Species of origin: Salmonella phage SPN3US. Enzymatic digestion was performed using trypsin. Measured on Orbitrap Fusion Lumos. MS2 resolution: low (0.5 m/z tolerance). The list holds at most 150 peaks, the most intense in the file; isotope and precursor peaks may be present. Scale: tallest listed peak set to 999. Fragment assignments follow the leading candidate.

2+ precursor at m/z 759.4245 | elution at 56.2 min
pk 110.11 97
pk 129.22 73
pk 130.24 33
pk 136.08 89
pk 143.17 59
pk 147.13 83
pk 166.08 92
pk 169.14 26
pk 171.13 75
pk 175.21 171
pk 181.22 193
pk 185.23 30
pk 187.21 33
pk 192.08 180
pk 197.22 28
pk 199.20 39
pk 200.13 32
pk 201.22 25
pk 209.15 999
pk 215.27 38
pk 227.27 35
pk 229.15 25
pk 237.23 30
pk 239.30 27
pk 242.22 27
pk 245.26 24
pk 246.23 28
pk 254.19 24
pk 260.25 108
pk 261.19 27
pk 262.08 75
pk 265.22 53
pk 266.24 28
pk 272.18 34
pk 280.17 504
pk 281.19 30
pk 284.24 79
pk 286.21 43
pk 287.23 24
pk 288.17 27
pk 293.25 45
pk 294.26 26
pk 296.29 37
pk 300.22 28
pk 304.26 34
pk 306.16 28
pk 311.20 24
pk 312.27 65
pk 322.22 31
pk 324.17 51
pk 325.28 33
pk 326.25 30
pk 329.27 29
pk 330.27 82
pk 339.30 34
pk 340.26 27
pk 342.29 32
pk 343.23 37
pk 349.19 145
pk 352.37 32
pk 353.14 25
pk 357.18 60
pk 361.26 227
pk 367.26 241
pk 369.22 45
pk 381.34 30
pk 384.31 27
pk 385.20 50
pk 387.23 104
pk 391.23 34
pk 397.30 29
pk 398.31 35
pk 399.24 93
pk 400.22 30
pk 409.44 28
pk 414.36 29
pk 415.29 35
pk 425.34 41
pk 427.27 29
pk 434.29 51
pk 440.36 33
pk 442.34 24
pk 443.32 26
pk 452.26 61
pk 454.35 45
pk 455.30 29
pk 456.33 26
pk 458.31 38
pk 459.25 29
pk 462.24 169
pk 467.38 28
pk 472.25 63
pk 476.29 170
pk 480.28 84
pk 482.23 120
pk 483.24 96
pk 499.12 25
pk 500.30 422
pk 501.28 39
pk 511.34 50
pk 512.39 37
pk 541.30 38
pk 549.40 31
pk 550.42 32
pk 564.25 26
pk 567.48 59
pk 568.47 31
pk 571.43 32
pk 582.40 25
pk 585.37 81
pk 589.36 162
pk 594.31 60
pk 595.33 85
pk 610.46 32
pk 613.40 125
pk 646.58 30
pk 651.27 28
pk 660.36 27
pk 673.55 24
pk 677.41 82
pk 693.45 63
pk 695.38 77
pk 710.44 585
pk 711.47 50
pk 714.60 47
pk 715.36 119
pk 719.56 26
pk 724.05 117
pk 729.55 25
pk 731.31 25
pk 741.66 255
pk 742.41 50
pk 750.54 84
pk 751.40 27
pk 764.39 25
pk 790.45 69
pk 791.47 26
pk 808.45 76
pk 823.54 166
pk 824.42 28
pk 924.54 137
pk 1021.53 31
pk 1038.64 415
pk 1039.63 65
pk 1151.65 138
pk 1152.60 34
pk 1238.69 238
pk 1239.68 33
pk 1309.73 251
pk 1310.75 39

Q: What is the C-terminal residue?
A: R (arginine).

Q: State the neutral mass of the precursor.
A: The calculation (m/z − 1.00728) × 2 returns 1516.834 Da.

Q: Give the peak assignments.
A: 110.11 = imm. H | 175.21 = y1 | 181.22 = a2 | 192.08 = b2-NH3 | 209.15 = b2 | 262.08 = b3-H2O | 280.17 = b3 | 286.21 = y2-H2O | 304.26 = y2 | 349.19 = b4-H2O | 367.26 = b4 | 452.26 = a5 | 462.24 = b5-H2O | 480.28 = b5 | 482.23 = y4-H2O | 500.30 = y4 | 501.28 = y4 isotope | 594.31 = b6 | 595.33 = y5-H2O | 613.40 = y5 | 677.41 = b7-H2O | 693.45 = y6-NH3 | 695.38 = b7 | 710.44 = y6 | 711.47 = y6 isotope | 724.05 = y13++ | 750.54 = prec-H2O++ | 790.45 = b8-H2O | 808.45 = b8 | 823.54 = y7 | 824.42 = y7 isotope | 924.54 = y8 | 1038.64 = y9 | 1039.63 = y9 isotope | 1151.65 = y10 | 1152.60 = y10 isotope | 1238.69 = y11 | 1239.68 = y11 isotope | 1309.73 = y12 | 1310.75 = y12 isotope

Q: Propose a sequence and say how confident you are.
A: AHASINTLPLPVER [99%]

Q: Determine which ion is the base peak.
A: For m/z 209.15, the assignment is b2: the first 2 residues (AH), charge 1+.

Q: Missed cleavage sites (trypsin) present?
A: Missed sites: 0.

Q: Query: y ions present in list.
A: y1, y2, y4, y5, y6, y7, y8, y9, y10, y11, y12 and y13.

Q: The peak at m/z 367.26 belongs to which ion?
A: At m/z 367.26 the ion is b4, which denotes the first 4 residues (AHAS), charge 1+.